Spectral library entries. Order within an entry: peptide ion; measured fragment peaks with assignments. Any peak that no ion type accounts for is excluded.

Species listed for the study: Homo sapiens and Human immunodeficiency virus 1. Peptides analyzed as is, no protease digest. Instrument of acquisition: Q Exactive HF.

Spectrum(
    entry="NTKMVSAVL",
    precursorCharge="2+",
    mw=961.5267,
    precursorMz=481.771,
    data=[(72.081, 100, "imm V"), (74.060, 2, "imm T"), (84.081, 15, "imm K-NH3"), (86.096, 53, "imm L/I"), (104.053, 2, "imm M"), (132.102, 36, "y1"), (143.118, 3, "internal-AV-CO"), (159.076, 2, "internal-SA"), (171.113, 2, "internal-AV"), (188.103, 2, "a2"), (216.098, 2, "b2"), (231.171, 11, "y2"), (258.145, 2, "internal-VSA"), (389.185, 2, "internal-MVSA"), (475.234, 3, "b4"), (574.302, 3, "b5"), (643.323, 3, "b6-H2O"), (661.334, 2, "b6"), (704.376, 2, "a7"), (714.360, 8, "b7-H2O"), (715.343, 1, "b7-NH3"), (732.371, 13, "b7"), (831.439, 1, "b8")]
)
Match confidence: confident